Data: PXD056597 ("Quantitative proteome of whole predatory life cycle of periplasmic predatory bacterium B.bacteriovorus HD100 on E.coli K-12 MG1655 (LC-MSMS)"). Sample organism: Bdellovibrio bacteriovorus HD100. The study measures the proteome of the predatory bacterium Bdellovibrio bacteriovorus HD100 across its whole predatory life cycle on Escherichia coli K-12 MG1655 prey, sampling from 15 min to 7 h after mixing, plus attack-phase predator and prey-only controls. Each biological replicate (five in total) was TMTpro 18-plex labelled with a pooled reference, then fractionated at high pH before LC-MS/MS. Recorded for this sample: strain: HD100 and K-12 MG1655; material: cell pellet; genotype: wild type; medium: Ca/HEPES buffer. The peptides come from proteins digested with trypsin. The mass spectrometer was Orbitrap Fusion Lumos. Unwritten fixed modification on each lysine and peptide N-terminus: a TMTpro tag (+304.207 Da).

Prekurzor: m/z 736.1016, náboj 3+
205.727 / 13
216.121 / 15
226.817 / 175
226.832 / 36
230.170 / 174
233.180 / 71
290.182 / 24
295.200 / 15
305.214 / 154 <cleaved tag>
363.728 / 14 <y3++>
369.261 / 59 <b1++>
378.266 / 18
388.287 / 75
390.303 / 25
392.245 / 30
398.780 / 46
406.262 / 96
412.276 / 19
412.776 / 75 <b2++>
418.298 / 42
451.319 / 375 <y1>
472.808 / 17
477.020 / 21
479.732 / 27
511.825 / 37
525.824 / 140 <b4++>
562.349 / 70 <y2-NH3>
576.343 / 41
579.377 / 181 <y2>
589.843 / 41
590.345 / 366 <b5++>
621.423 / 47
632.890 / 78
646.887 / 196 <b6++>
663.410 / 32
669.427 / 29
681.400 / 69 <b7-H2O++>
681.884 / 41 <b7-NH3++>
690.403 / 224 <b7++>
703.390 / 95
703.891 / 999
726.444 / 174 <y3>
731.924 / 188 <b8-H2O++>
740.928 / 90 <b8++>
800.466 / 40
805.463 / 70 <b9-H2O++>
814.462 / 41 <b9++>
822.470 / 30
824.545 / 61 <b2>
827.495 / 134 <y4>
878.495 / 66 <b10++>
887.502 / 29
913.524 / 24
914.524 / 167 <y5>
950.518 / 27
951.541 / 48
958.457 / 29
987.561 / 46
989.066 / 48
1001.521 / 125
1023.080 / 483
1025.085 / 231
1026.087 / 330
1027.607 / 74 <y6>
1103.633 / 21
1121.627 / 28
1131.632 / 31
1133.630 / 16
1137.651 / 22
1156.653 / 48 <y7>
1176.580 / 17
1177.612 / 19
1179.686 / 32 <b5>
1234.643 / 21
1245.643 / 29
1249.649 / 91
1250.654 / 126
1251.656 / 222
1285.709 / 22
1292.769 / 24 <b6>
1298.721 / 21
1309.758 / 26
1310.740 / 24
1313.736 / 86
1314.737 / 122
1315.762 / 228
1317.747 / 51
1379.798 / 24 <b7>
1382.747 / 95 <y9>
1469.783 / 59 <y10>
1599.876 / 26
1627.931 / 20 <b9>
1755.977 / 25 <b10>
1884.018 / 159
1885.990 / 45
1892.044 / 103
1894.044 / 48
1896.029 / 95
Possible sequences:
1. KSPEELSTFQK	99%
Modified residues: only the fixed ones
Molecular formula: C81[13C]21H167N17[15N]6O29
Error: +0.1 ppm
Share of listed intensity explained: 38%
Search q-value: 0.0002
From protein: Adenylate cyclase (cyaK, Q6MJX6)
Position in protein: 217-227
Neutral mass: 2205.283 Da
Order taken from the database: P3-E4